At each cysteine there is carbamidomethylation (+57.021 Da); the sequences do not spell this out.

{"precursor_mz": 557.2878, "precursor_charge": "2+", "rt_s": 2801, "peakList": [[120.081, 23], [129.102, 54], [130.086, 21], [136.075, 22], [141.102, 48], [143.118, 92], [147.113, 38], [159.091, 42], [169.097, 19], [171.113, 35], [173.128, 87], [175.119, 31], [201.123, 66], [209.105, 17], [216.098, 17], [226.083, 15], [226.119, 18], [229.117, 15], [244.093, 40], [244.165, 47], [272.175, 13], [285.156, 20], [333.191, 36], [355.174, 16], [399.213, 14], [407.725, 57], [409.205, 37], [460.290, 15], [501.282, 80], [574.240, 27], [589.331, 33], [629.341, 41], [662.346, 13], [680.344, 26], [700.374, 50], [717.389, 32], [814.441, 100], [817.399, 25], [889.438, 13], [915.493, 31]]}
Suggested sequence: GLNEAGAPAWK
Conf.: almost certain
Alternative assignments: none found
PTMs: none | Elemental formula: C50H76N14O15 | Theoretical neutral mass: 1112.5615 Da | Precursor mass error: -0.4 ppm | Share of listed intensity explained: 38% | Order taken from the database: G1-L2, G6-A7, P8-A9
Peak labels: 143.118 (a2), 501.282 (y4), 129.102 (y1-H2O), 700.374 (y7), 159.091 (imm(W)), 629.341 (y6), 147.113 (y1), 333.191 (y2), 171.113 (b2), 130.086 (y1-NH3), 285.156 (b3), 226.119 (internal GAP), 355.174 (internal PAW)

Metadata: The origin of the sample is Cupriavidus metallidurans CH34. The sample: medium: Tris-buffered mineral salt medium with sodium gluconate. Enzyme: trypsin. Mass spectrometer Orbitrap Exploris 480, fragmentation HCD.